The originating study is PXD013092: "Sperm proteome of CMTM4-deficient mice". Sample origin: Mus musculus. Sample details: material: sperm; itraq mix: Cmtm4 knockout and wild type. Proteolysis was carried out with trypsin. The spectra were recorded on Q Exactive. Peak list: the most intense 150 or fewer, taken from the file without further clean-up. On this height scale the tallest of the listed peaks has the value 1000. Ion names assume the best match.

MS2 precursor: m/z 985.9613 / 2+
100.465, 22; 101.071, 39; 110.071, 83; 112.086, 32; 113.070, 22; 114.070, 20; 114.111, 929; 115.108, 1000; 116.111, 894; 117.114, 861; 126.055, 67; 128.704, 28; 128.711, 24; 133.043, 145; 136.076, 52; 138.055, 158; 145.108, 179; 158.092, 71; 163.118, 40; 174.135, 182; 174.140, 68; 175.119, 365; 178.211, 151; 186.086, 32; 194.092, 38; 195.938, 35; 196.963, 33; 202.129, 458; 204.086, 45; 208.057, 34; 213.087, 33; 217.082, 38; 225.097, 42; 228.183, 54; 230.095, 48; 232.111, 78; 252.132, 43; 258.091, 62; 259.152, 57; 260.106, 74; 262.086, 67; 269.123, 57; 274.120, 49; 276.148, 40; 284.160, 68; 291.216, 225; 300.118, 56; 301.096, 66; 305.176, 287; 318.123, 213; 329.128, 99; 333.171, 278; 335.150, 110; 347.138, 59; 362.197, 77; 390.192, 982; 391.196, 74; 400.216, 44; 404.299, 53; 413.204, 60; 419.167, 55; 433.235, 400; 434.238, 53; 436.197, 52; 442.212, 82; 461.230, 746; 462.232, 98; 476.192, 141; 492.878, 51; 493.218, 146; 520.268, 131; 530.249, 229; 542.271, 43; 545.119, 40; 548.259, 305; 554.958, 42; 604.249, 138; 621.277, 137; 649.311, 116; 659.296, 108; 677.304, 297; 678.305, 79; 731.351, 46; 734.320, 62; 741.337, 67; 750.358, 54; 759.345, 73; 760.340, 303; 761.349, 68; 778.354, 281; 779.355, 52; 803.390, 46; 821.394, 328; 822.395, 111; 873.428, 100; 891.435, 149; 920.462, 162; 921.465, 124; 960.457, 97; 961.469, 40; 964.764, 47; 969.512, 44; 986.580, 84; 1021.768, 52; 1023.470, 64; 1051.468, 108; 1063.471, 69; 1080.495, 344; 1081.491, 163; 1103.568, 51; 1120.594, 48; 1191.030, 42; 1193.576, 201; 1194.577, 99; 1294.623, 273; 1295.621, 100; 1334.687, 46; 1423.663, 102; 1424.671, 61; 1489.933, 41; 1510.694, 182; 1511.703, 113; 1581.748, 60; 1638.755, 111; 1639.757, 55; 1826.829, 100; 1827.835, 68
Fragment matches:
| m/z | ion |
|---|---|
| 175.119 | y1 |
| 335.150 | y2 |
| 436.197 | y3 |
| 493.218 | y4 |
| 621.277 | y5 |
| 821.394 | y7 |
| 920.462 | y8 |
| 1080.495 | y9 |
| 1193.576 | y10 |
| 1294.623 | y11 |
| 1423.663 | y12 |
| 1510.694 | y13 |
| 1581.748 | y14 |
| 1638.755 | y15 |
| 202.129 | b1 |
| 333.171 | b2 |
| 390.192 | b3 |
| 461.230 | b4 |
| 548.259 | b5 |
| 677.304 | b6 |
| 778.354 | b7 |
| 891.435 | b8 |
| 1051.468 | b9 |
| 158.092 | y1-NH3 |
| 318.123 | y2-NH3 |
| 419.167 | y3-NH3 |
| 476.192 | y4-NH3 |
| 604.249 | y5-NH3 |
| 803.390 | y7-H2O |
| 1063.471 | y9-NH3 |
| 530.249 | b5-H2O |
| 659.296 | b6-H2O |
| 760.340 | b7-H2O |
| 873.428 | b8-H2O |
| 174.135 | a1 |
| 305.176 | a2 |
| 362.197 | a3 |
| 433.235 | a4 |
| 520.268 | a5 |
| 649.311 | a6 |
| 750.358 | a7 |
| 1023.470 | a9 |
| 186.086 | internal QG |
| 217.082 | internal SE |
| 232.111 | internal C(+57.02)V-CO |
| 260.106 | internal C(+57.02)V |
| 262.086 | internal TC(+57.02) |
| 274.120 | internal LC(+57.02) |
| 329.128 | internal C(+57.02)VS-H2O |
| 347.138 | internal C(+57.02)VS |
| 400.216 | internal LQGT |
| 101.071 | imm. Q |
| 112.086 | imm. R-NH3 |
| 133.043 | imm. C(cam) |
| 145.108 | intact tag |
| 114.111 | tag reporter |
| 115.108 | tag reporter |
| 116.111 | tag reporter |
| 117.114 | tag reporter |
| 391.196 | b3 isotope |
| 434.238 | a4 isotope |
| 462.232 | b4 isotope |
| 678.305 | b6 isotope |
| 761.349 | b7-H2O isotope |
| 779.355 | b7 isotope |
| 822.395 | y7 isotope |
| 921.465 | y8 isotope |
| 1081.491 | y9 isotope |
| 1194.577 | y10 isotope |
| 1295.621 | y11 isotope |
| 1424.671 | y12 isotope |
| 1511.703 | y13 isotope |
| 1639.757 | y15 isotope |
Suggested sequence: (+144.10)-GMGASETLC(+57.02)VSLQGTC(+57.02)R [99%]
Mods: an iTRAQ 4-plex tag on the N-terminus, carbamidomethylation on C9 and carbamidomethylation on C16
Calculated monoisotopic mass: 1969.9142 Da
Precursor mass error: -3.1 ppm
Explained intensity: 82%
Bonds covered: 15 of 16
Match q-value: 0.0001
Observed mass: 1969.908 Da
Termini: one end was not made by the enzyme